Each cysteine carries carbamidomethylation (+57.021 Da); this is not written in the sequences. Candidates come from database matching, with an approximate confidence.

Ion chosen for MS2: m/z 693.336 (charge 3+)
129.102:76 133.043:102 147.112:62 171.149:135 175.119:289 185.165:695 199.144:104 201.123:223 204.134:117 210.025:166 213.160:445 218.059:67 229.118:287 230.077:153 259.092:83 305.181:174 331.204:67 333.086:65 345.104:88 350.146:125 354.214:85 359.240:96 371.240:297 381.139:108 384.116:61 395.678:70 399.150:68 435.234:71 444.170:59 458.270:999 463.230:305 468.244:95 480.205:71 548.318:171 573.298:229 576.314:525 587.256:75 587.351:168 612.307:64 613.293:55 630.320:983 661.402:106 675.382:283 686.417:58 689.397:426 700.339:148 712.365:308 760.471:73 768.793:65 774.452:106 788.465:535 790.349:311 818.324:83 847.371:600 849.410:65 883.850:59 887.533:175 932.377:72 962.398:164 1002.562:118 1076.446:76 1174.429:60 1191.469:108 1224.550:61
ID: LPDHLIVVDNDGCGDSPVR, 0.99
Mods: only the fixed ones
Theoretical neutral mass: 2076.9899 Da
Intensity explained: 75%
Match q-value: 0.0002
Protein: Galactofuranosyltransferase GlfT1 (glfT1, P9WMX3)
Protein positions: 31-49
Species: Mycobacterium tuberculosis
Residues whose order the peaks leave open: L1-H4, P17-V18
Marked peaks: 133.043 [immonium C(cam)], 171.149 [int VV-CO], 175.119 [y1], 185.165 [int IV-CO], 199.144 [int VV], 213.160 [int IV], 218.059 [int GC], 230.077 [int DN], 333.086 [int DGC], 345.104 [int DND], 350.146 [int PDH], 354.214 [y3-NH3], 371.240 [y3], 395.678 [y7^2], 435.234 [a4], 444.170 [int VDND], 458.270 [y4], 463.230 [b4], 548.318 [a5], 573.298 [y5], 576.314 [b5], 612.307 [y6-H2O], 613.293 [y6-NH3], 630.320 [y6], 661.402 [a6], 675.382 [int PDHLIV], 689.397 [b6], 760.471 [a7], 788.465 [b7], 790.349 [y7], 847.371 [y8], 887.533 [b8], 962.398 [y9], 1002.562 [b9], 1076.446 [y10], 1191.469 [y11]

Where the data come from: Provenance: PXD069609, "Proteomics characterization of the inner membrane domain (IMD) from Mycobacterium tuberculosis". Species: Mycobacterium tuberculosis TBR27. Conditions of this sample: material: inner membrane domain fraction; medium: Middlebrook 7H9 with OADC. Digestion enzyme: trypsin. MS/MS acquired on Q Exactive.